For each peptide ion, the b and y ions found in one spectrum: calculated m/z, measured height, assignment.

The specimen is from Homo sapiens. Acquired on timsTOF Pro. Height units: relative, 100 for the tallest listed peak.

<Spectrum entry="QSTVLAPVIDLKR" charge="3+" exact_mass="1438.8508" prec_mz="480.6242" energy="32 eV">
<peaks>
<pt productMz="416.298" RelativeIntensity="83" ion="y3"/>
<pt productMz="531.325" RelativeIntensity="42" ion="y4"/>
<pt productMz="600.335" RelativeIntensity="8" ion="b6"/>
<pt productMz="644.409" RelativeIntensity="100" ion="y5"/>
<pt productMz="743.477" RelativeIntensity="50" ion="y6"/>
<pt productMz="840.530" RelativeIntensity="80" ion="y7"/>
</peaks>
</Spectrum>

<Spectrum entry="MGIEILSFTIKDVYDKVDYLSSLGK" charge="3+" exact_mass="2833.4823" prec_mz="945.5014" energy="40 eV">
<peaks>
<pt productMz="431.196" RelativeIntensity="100" ion="b4"/>
<pt productMz="744.396" RelativeIntensity="44" ion="b7"/>
<pt productMz="767.430" RelativeIntensity="81" ion="y7"/>
<pt productMz="981.525" RelativeIntensity="51" ion="y9"/>
<pt productMz="1034.537" RelativeIntensity="80" ion="b18²⁺"/>
<pt productMz="1089.570" RelativeIntensity="65" ion="y19²⁺"/>
<pt productMz="1146.112" RelativeIntensity="73" ion="y20²⁺"/>
<pt productMz="1267.175" RelativeIntensity="54" ion="y22²⁺"/>
</peaks>
</Spectrum>

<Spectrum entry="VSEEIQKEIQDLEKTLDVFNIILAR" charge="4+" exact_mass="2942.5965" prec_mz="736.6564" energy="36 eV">
<peaks>
<pt productMz="246.156" RelativeIntensity="17" ion="y2"/>
<pt productMz="359.240" RelativeIntensity="53" ion="y3"/>
<pt productMz="472.324" RelativeIntensity="100" ion="y4"/>
<pt productMz="585.408" RelativeIntensity="62" ion="y5"/>
<pt productMz="650.325" RelativeIntensity="60" ion="b11²⁺"/>
<pt productMz="699.451" RelativeIntensity="54" ion="y6"/>
<pt productMz="766.446" RelativeIntensity="64" ion="y13²⁺"/>
<pt productMz="822.988" RelativeIntensity="59" ion="y14²⁺"/>
<pt productMz="846.520" RelativeIntensity="27" ion="y7"/>
<pt productMz="943.473" RelativeIntensity="14" ion="b8"/>
<pt productMz="944.531" RelativeIntensity="51" ion="y16²⁺"/>
<pt productMz="1000.015" RelativeIntensity="49" ion="b17²⁺"/>
<pt productMz="1049.549" RelativeIntensity="23" ion="b18²⁺"/>
<pt productMz="1056.557" RelativeIntensity="24" ion="b9"/>
<pt productMz="1060.615" RelativeIntensity="41" ion="y9"/>
<pt productMz="1065.594" RelativeIntensity="77" ion="y18²⁺"/>
<pt productMz="1299.643" RelativeIntensity="34" ion="b11"/>
<pt productMz="1541.769" RelativeIntensity="40" ion="b13"/>
</peaks>
</Spectrum>

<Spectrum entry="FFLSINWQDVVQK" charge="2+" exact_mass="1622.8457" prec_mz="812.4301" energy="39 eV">
<peaks>
<pt productMz="275.171" RelativeIntensity="57" ion="y2"/>
<pt productMz="295.144" RelativeIntensity="47" ion="b2"/>
<pt productMz="374.240" RelativeIntensity="52" ion="y3"/>
<pt productMz="408.228" RelativeIntensity="55" ion="b3"/>
<pt productMz="473.308" RelativeIntensity="32" ion="y4"/>
<pt productMz="495.260" RelativeIntensity="18" ion="b4"/>
<pt productMz="588.335" RelativeIntensity="29" ion="y5"/>
<pt productMz="716.394" RelativeIntensity="57" ion="y6"/>
<pt productMz="722.387" RelativeIntensity="11" ion="b6"/>
<pt productMz="902.473" RelativeIntensity="100" ion="y7"/>
<pt productMz="1016.516" RelativeIntensity="32" ion="y8"/>
<pt productMz="1129.600" RelativeIntensity="32" ion="y9"/>
<pt productMz="1216.632" RelativeIntensity="41" ion="y10"/>
<pt productMz="1329.716" RelativeIntensity="31" ion="y11"/>
</peaks>
</Spectrum>

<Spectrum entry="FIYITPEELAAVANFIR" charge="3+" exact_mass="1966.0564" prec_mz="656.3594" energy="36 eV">
<peaks>
<pt productMz="424.223" RelativeIntensity="51" ion="b3"/>
<pt productMz="435.271" RelativeIntensity="20" ion="y3"/>
<pt productMz="537.307" RelativeIntensity="53" ion="b4"/>
<pt productMz="549.314" RelativeIntensity="51" ion="y4"/>
<pt productMz="620.352" RelativeIntensity="61" ion="y5"/>
<pt productMz="638.355" RelativeIntensity="46" ion="b5"/>
<pt productMz="719.420" RelativeIntensity="68" ion="y6"/>
<pt productMz="790.457" RelativeIntensity="49" ion="y7"/>
<pt productMz="861.494" RelativeIntensity="100" ion="y8"/>
<pt productMz="974.578" RelativeIntensity="43" ion="y9"/>
<pt productMz="993.493" RelativeIntensity="38" ion="b8"/>
<pt productMz="1103.621" RelativeIntensity="63" ion="y10"/>
<pt productMz="1329.716" RelativeIntensity="15" ion="y12"/>
<pt productMz="1418.757" RelativeIntensity="7" ion="b13"/>
</peaks>
</Spectrum>

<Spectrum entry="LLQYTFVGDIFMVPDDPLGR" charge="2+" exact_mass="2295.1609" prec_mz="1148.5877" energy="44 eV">
<peaks>
<pt productMz="355.234" RelativeIntensity="48" ion="b3"/>
<pt productMz="442.277" RelativeIntensity="100" ion="y4"/>
<pt productMz="518.297" RelativeIntensity="32" ion="b4"/>
<pt productMz="557.304" RelativeIntensity="43" ion="y5"/>
<pt productMz="619.345" RelativeIntensity="53" ion="b5"/>
<pt productMz="672.331" RelativeIntensity="58" ion="y6"/>
<pt productMz="766.413" RelativeIntensity="57" ion="b6"/>
<pt productMz="769.384" RelativeIntensity="84" ion="y7"/>
<pt productMz="865.482" RelativeIntensity="62" ion="b7"/>
<pt productMz="868.452" RelativeIntensity="56" ion="y8"/>
<pt productMz="922.503" RelativeIntensity="45" ion="b8"/>
<pt productMz="999.493" RelativeIntensity="5" ion="y9"/>
<pt productMz="1037.530" RelativeIntensity="30" ion="b9"/>
<pt productMz="1146.561" RelativeIntensity="15" ion="y10"/>
<pt productMz="1428.723" RelativeIntensity="32" ion="b12"/>
<pt productMz="1431.694" RelativeIntensity="48" ion="y13"/>
</peaks>
</Spectrum>

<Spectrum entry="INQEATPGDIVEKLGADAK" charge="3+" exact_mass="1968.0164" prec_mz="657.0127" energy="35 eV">
<peaks>
<pt productMz="333.177" RelativeIntensity="60" ion="y3"/>
<pt productMz="461.235" RelativeIntensity="72" ion="y5"/>
<pt productMz="485.235" RelativeIntensity="90" ion="b4"/>
<pt productMz="574.320" RelativeIntensity="21" ion="y6"/>
<pt productMz="656.859" RelativeIntensity="47" ion="y13²⁺"/>
<pt productMz="702.414" RelativeIntensity="69" ion="y7"/>
<pt productMz="707.383" RelativeIntensity="82" ion="y14²⁺"/>
<pt productMz="742.901" RelativeIntensity="43" ion="y15²⁺"/>
<pt productMz="754.373" RelativeIntensity="100" ion="b7"/>
<pt productMz="807.423" RelativeIntensity="56" ion="y16²⁺"/>
<pt productMz="831.457" RelativeIntensity="19" ion="y8"/>
<pt productMz="930.525" RelativeIntensity="53" ion="y9"/>
<pt productMz="1043.609" RelativeIntensity="9" ion="y10"/>
<pt productMz="1158.636" RelativeIntensity="66" ion="y11"/>
<pt productMz="1215.658" RelativeIntensity="46" ion="y12"/>
<pt productMz="1312.711" RelativeIntensity="72" ion="y13"/>
<pt productMz="1413.758" RelativeIntensity="41" ion="y14"/>
</peaks>
</Spectrum>

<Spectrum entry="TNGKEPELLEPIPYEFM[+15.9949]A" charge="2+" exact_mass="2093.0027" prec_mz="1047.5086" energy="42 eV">
<peaks>
<pt productMz="384.159" RelativeIntensity="76" ion="y3"/>
<pt productMz="513.201" RelativeIntensity="58" ion="y4"/>
<pt productMz="530.257" RelativeIntensity="69" ion="b5"/>
<pt productMz="756.352" RelativeIntensity="77" ion="b7"/>
<pt productMz="773.317" RelativeIntensity="65" ion="y6"/>
<pt productMz="869.436" RelativeIntensity="50" ion="b8"/>
<pt productMz="982.520" RelativeIntensity="100" ion="b9"/>
<pt productMz="983.454" RelativeIntensity="65" ion="y8"/>
<pt productMz="1111.563" RelativeIntensity="75" ion="b10"/>
<pt productMz="1112.497" RelativeIntensity="86" ion="y9"/>
<pt productMz="1208.616" RelativeIntensity="75" ion="b11"/>
<pt productMz="1225.581" RelativeIntensity="66" ion="y10"/>
<pt productMz="1321.700" RelativeIntensity="57" ion="b12"/>
<pt productMz="1564.760" RelativeIntensity="55" ion="y13"/>
</peaks>
</Spectrum>

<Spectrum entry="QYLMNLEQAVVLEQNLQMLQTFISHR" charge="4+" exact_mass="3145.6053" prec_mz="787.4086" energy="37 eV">
<peaks>
<pt productMz="292.129" RelativeIntensity="47" ion="b2"/>
<pt productMz="399.210" RelativeIntensity="25" ion="y3"/>
<pt productMz="405.213" RelativeIntensity="55" ion="b3"/>
<pt productMz="512.294" RelativeIntensity="82" ion="y4"/>
<pt productMz="536.254" RelativeIntensity="64" ion="b4"/>
<pt productMz="630.830" RelativeIntensity="100" ion="y10²⁺"/>
<pt productMz="650.297" RelativeIntensity="43" ion="b5"/>
<pt productMz="659.362" RelativeIntensity="72" ion="y5"/>
<pt productMz="744.393" RelativeIntensity="94" ion="y12²⁺"/>
<pt productMz="760.410" RelativeIntensity="63" ion="y6"/>
<pt productMz="763.381" RelativeIntensity="63" ion="b6"/>
<pt productMz="808.422" RelativeIntensity="50" ion="y13²⁺"/>
<pt productMz="872.944" RelativeIntensity="35" ion="y14²⁺"/>
<pt productMz="888.469" RelativeIntensity="55" ion="y7"/>
<pt productMz="892.423" RelativeIntensity="40" ion="b7"/>
<pt productMz="929.486" RelativeIntensity="80" ion="y15²⁺"/>
<pt productMz="979.020" RelativeIntensity="62" ion="y16²⁺"/>
<pt productMz="1001.553" RelativeIntensity="53" ion="y8"/>
<pt productMz="1020.482" RelativeIntensity="74" ion="b8"/>
<pt productMz="1064.073" RelativeIntensity="90" ion="y18²⁺"/>
<pt productMz="1091.519" RelativeIntensity="23" ion="b9"/>
<pt productMz="1128.102" RelativeIntensity="61" ion="y19²⁺"/>
<pt productMz="1132.593" RelativeIntensity="61" ion="y9"/>
<pt productMz="1190.587" RelativeIntensity="24" ion="b10"/>
<pt productMz="1192.623" RelativeIntensity="52" ion="y20²⁺"/>
<pt productMz="1260.652" RelativeIntensity="66" ion="y10"/>
</peaks>
</Spectrum>

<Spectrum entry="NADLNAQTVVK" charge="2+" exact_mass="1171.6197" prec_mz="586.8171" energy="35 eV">
<peaks>
<pt productMz="246.181" RelativeIntensity="100" ion="y2"/>
<pt productMz="446.297" RelativeIntensity="92" ion="y4"/>
<pt productMz="574.356" RelativeIntensity="83" ion="y5"/>
<pt productMz="645.393" RelativeIntensity="53" ion="y6"/>
<pt productMz="759.436" RelativeIntensity="86" ion="y7"/>
<pt productMz="872.520" RelativeIntensity="79" ion="y8"/>
<pt productMz="987.547" RelativeIntensity="20" ion="y9"/>
</peaks>
</Spectrum>